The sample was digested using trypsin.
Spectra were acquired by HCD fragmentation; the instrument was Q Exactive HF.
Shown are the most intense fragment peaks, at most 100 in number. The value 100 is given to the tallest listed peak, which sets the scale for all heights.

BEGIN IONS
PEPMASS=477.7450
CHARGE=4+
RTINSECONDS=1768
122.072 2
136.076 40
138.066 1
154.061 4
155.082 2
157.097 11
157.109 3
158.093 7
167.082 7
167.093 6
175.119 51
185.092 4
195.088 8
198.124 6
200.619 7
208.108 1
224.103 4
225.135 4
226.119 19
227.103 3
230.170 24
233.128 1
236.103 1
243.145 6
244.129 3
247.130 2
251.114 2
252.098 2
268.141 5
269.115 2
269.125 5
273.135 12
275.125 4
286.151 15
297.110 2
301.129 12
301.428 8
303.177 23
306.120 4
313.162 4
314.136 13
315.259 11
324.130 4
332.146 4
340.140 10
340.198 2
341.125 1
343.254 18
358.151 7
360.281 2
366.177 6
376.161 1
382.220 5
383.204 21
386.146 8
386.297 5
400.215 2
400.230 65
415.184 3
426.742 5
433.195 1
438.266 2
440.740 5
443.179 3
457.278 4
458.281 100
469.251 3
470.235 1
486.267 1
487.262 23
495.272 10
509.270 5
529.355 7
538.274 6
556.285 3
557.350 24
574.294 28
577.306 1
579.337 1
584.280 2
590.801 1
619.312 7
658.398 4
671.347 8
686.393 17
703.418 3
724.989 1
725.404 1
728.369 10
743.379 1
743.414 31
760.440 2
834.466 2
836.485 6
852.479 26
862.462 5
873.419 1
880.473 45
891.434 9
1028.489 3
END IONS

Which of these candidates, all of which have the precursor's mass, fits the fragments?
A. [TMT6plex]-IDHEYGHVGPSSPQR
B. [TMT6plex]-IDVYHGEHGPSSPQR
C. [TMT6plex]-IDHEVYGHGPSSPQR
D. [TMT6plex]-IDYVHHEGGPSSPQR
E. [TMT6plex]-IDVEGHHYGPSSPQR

(E)

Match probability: 99%
Fragment matches: 136.076: imm(Y); 155.082: GP internal; 157.097: PS-CO internal; 157.109: y1-H2O; 158.093: y1-NH3; 167.082: PS-H2O internal; 167.093: GH-CO internal; 175.119: y1; 185.092: PS internal; 195.088: GH internal; 198.124: PQ-CO internal; 200.619: y3^2; 226.119: PQ internal; 230.170: tag ion; 247.130: HH-CO internal; 273.135: HY-CO internal; 275.125: HH internal; 286.151: y2-NH3; 301.129: HY internal; 303.177: y2; 306.120: EGH-H2O internal; 315.259: a1; 324.130: EGH internal; 332.146: GHH internal; 343.254: b1; 358.151: HYG internal; 382.220: y3-H2O; 383.204: y3-NH3; 400.230: y3; 440.740: b6^2; 458.281: b2; 469.251: y4-H2O; 470.235: y4-NH3; 487.262: y4; 509.270: b7^2; 529.355: a3; 556.285: y5-H2O; 557.350: b3; 574.294: y5; 590.801: b8^2; 619.312: b9^2; 658.398: a4; 671.347: y6; 686.393: b4; 725.404: b5-H2O; 728.369: y7; 743.414: b5; 852.479: a6; 862.462: b6-H2O; 873.419: y8-H2O; 880.473: b6; 891.434: y8; 1028.489: y9